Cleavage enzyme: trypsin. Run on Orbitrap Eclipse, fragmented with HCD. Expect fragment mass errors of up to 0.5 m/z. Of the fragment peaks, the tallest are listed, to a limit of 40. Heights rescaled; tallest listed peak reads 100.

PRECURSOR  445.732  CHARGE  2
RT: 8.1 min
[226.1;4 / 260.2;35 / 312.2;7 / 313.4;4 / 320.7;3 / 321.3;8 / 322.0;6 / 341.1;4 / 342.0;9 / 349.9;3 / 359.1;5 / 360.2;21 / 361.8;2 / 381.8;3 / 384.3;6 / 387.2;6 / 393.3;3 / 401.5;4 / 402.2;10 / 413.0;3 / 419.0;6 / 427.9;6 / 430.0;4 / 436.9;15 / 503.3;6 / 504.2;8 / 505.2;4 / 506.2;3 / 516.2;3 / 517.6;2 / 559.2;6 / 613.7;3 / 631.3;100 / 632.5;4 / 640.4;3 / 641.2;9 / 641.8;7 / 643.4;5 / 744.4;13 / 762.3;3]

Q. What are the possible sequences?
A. RTEEDLK
Estimated confidence: very likely, 85%

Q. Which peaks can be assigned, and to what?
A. y2 at 260.2 | b3 at 387.2 | precursor-H2O^2+ at 436.9 | b4 at 516.2 | b5 at 631.3 | b5 M+1 at 632.5 | b6 at 744.4

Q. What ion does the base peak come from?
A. At m/z 631.3 the ion is b5, which denotes the first 5 residues (RTEED), charge 1+.